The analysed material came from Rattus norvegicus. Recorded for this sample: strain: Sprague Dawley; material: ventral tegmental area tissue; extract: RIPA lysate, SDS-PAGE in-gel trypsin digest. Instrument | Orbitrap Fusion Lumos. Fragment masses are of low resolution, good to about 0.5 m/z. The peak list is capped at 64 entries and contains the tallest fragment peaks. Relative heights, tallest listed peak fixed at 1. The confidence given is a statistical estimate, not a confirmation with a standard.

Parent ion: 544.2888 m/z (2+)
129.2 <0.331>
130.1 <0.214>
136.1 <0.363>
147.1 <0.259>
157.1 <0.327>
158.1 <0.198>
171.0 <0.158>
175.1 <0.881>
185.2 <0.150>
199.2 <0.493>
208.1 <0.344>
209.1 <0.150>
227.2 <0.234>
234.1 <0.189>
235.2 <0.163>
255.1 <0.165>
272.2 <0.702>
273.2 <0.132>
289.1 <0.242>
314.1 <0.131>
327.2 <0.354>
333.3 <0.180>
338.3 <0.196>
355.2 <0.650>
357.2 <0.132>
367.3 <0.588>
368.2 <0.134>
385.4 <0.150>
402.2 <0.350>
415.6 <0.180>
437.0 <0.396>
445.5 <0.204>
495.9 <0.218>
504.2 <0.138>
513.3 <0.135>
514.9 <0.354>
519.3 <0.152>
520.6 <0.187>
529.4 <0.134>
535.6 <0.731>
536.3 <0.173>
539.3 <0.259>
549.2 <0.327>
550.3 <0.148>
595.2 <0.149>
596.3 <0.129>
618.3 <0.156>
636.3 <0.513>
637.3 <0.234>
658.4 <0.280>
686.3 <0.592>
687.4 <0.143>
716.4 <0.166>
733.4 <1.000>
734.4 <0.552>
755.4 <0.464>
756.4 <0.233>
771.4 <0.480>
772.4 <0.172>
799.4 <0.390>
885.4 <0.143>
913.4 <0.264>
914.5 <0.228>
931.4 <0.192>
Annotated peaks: y(1) (175.1) | y(2) (289.1) | y(3) (402.2) | y(4) (549.2) | y(5) (636.3) | y(6) (733.4) | y(6)(2+) (367.3) | y(7)(2+) (445.5) | b(2) (199.2) | b(3) (355.2) | b(5) (539.3) | b(6) (686.3) | b(7) (799.4) | b(8) (913.4) | y(1)-H2O (157.1) | y(5)-H2O (618.3) | y(6)-NH3 (716.4) | a(2) (171.0) | a(3) (327.2) | a(6) (658.4) | a(8) (885.4) | p-H2O(2+) (535.6) | y(4) 13C (550.3) | y(5) 13C (637.3) | b(6) 13C (687.4) | y(6) 13C (734.4)
Candidate peptides:
  (-nh3)-QSRPSFINR	99%
Theoretical neutral mass: 1086.5570 Da | Precursor mass error: +5.5 ppm | Matched intensity: 54% | Cleavages seen: 7 of 8 | Protein: Tumor protein p63-regulated gene 1-like protein (Tprg1l, A8WCF8) | Location: 164-172 | Protein's organism: Rattus norvegicus | Precursor neutral mass: 1086.563 Da | Order not shown by the fragments: Q1-S2